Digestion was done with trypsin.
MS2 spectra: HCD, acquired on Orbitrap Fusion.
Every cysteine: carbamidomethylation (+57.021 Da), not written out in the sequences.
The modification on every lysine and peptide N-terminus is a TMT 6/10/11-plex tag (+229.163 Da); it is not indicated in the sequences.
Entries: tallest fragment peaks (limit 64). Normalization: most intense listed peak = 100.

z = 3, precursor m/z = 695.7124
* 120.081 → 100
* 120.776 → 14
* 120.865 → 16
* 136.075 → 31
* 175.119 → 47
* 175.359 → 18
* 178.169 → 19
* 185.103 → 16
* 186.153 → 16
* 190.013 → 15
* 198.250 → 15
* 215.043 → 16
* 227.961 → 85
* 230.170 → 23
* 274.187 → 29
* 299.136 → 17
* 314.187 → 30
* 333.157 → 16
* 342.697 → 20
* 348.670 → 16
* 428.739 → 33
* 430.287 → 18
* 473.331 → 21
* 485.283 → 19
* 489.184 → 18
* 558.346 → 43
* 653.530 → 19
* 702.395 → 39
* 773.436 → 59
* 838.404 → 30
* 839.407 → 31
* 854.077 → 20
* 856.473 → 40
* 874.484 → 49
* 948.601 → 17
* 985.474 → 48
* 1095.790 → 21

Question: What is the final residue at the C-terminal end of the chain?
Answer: Arginine [R].

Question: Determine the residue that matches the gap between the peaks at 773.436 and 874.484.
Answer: The residue matching the gap of 101.048 is threonine (T), residue mass 101.048.

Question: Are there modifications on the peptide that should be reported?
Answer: No.

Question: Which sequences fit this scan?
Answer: SLQSGATLLFSSFNEVR (99%)

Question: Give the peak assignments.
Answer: 120.081 [F immonium], 175.119 [y1], 230.170 [tag ion], 274.187 [y2], 430.287 [b2], 558.346 [b3], 702.395 [b5], 773.436 [b6], 838.404 [y7], 839.407 [y7 iso1], 856.473 [b7-H2O], 874.484 [b7], 985.474 [y8]

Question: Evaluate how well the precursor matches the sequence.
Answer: Theoretical m/z = 695.7108, thus error = +2.3 ppm.

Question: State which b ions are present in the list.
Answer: b2, b3, b5, b6 and b7.

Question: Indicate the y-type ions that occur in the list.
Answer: y1, y2, y7 and y8.